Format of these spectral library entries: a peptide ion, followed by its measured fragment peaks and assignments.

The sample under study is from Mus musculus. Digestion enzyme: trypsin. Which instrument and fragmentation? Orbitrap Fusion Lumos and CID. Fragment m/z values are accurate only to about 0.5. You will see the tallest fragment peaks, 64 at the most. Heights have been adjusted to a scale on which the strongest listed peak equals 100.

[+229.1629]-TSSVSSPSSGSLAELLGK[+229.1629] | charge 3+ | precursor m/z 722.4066
230.2 1
313.3 2
376.3 15 y1
377.4 3 y1 isotope
415.4 3
432.3 1
433.3 60 y2
434.3 13 y2 isotope
447.3 2
477.3 1
492.8 1
518.9 2
527.9 3
546.3 10 y3
547.5 5
556.8 2
562.3 3
604.3 3 b4
607.2 2
614.3 7
645.1 3
655.8 1
659.3 2 y4
660.4 2
689.2 2
689.8 4
691.3 4 b5
692.4 1 b5 isotope
695.0 2
701.3 3
706.5 37
707.9 1
709.4 5
711.0 5
714.0 2
729.4 2
745.0 2 b14-H2O^2
754.1 16 b14^2
777.0 2
778.3 9 b6
779.4 4 b6 isotope
788.5 2
793.4 1
801.7 4
802.8 2
810.7 66 b15^2
840.3 2
842.3 2
849.4 2
856.3 2
858.2 8
859.5 2 y6
867.2 100 b16^2
868.2 5
886.4 1
895.8 34 b17^2
953.6 3
955.5 3 y7-NH3
956.5 2 y7-NH3 isotope
962.3 1
984.2 2
1054.5 2
1129.6 1
1182.7 2
Probability: 0.99

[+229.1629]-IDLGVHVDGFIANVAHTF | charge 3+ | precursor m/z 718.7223
376.3 11
386.2 12
404.1 11 y3
418.8 11
432.9 79 b6^2
458.3 36 b2
473.1 11
475.4 11 y4
482.5 36 b7^2
489.3 10
540.0 44 b8^2
568.4 42 b9^2
574.3 9 y5
577.6 10
613.0 9
620.9 19
627.6 20
628.4 35 b4
630.2 70 b16^3
642.1 69 b10^2
645.3 9
646.4 9
648.5 13
649.2 31
657.9 15
662.2 34
663.9 92 b17^3
666.9 10
668.3 9
669.6 11
676.3 39
677.7 11
684.4 12
696.0 12
697.0 12
698.7 72 b11^2
701.2 13
703.4 11
705.8 15
707.2 51
710.0 46
712.9 12 parent-H2O^3
727.4 32 b5
728.5 20
733.9 22 b12^2
734.6 9
759.1 20
760.4 16
777.4 17
778.5 10
791.2 46 b13^2
826.8 9
828.9 18
833.5 42
840.6 83 b14^2
849.2 33 y16^2
867.7 8
872.3 11 y8
876.2 100 b15^2
944.7 9 b16^2
1086.1 41
1165.5 11
1191.6 15 y11
1192.5 16
Probability: 0.99

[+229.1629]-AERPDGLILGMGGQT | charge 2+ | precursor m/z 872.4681
344.1 3 y4-H2O
376.3 3
399.7 5
430.3 4 b2
431.2 4
527.4 4
532.6 5
541.3 8
544.2 6
550.1 7 y6
583.7 3
586.2 6 b3
597.8 9 b9^2
626.4 11 b10^2
646.2 3 y7-NH3
663.3 8 y7
677.8 7
687.4 5
688.3 4
691.8 15 b11^2
713.4 4
714.4 3
715.4 3
720.3 15 b12^2
748.9 11 b13^2
757.5 16
773.4 7
781.3 3 b5-NH3
797.2 3
798.5 100 b5
804.1 3
813.0 65 b14^2
821.9 12
827.3 2
832.8 4
841.5 24
844.3 3
850.3 3
854.2 6
855.1 4
863.7 28 parent-H2O^2
928.4 4 y10-H2O
946.3 9 y10
951.4 3 b7-NH3
968.5 6 b7
1030.5 4
1053.6 5
1057.7 3
1064.3 3
1081.7 18 b8
1158.6 3 y12
1166.9 6
1177.7 3 b9-NH3
1194.7 22 b9
1251.7 6 b10
1314.6 4 y13
1382.8 8 b11
1496.9 5 b13
1515.0 3
1586.0 6
1586.9 5
1587.8 3
1588.9 5
1589.9 4
Probability: 0.99